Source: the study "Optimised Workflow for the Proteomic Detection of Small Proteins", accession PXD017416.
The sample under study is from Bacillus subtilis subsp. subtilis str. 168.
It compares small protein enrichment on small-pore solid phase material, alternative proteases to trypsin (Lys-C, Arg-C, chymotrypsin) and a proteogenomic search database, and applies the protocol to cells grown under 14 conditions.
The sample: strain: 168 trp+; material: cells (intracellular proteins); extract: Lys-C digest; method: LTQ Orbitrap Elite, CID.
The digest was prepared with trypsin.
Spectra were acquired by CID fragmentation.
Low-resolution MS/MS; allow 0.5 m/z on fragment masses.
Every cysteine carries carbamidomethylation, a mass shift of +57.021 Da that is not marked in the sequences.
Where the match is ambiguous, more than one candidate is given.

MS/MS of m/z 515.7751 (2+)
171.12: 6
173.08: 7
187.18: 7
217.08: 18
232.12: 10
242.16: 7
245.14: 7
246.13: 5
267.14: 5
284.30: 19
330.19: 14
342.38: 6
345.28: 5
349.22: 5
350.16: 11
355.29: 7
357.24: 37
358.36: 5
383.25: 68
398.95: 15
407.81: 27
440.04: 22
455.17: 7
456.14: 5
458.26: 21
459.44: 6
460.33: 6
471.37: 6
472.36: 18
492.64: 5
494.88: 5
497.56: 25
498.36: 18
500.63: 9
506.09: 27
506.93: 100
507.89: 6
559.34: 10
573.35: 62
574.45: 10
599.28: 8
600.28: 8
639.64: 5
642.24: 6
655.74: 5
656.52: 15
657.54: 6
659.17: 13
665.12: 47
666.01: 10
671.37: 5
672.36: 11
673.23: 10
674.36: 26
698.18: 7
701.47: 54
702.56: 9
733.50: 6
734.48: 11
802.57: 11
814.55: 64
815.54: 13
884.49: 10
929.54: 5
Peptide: TDLQTDPLK (near certain)
Modifications: none
Chemical formula: C44H75N11O17
Precursor mass error: +1.4 ppm
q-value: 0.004
Protein match: General stress protein Ctc (ctc, P14194)
Residues: 74-82
Species: Bacillus subtilis
Neutral mass: 1029.536 Da
Cleavage: one end was not made by the enzyme
Interpreted peaks:
171.12: 6 [?]
173.08: 7 [?]
187.18: 7 [?]
217.08: 18 [b2]
232.12: 10 [?]
242.16: 7 [y2-H2O]
245.14: 7 [?]
246.13: 5 [?]
267.14: 5 [?]
284.30: 19 [?]
330.19: 14 [b3]
342.38: 6 [?]
345.28: 5 [?]
349.22: 5 [?]
350.16: 11 [?]
355.29: 7 [?]
357.24: 37 [y3]
358.36: 5 [y3 13C]
383.25: 68 [?]
398.95: 15 [y7-H2O++]
407.81: 27 [y7++]
440.04: 22 [?]
455.17: 7 [?]
456.14: 5 [?]
458.26: 21 [b4]
459.44: 6 [b4 13C]
460.33: 6 [?]
471.37: 6 [?]
472.36: 18 [y4]
492.64: 5 [?]
494.88: 5 [?]
497.56: 25 [?]
498.36: 18 [?]
500.63: 9 [?]
506.09: 27 [?]
506.93: 100 [p-H2O++]
507.89: 6 [?]
559.34: 10 [b5]
573.35: 62 [y5]
574.45: 10 [y5 13C]
599.28: 8 [?]
600.28: 8 [?]
639.64: 5 [?]
642.24: 6 [?]
655.74: 5 [?]
656.52: 15 [?]
657.54: 6 [?]
659.17: 13 [?]
665.12: 47 [?]
666.01: 10 [?]
671.37: 5 [?]
672.36: 11 [?]
673.23: 10 [?]
674.36: 26 [b6]
698.18: 7 [?]
701.47: 54 [y6]
702.56: 9 [y6 13C]
733.50: 6 [?]
734.48: 11 [?]
802.57: 11 [?]
814.55: 64 [y7]
815.54: 13 [y7 13C]
884.49: 10 [b8]
929.54: 5 [y8]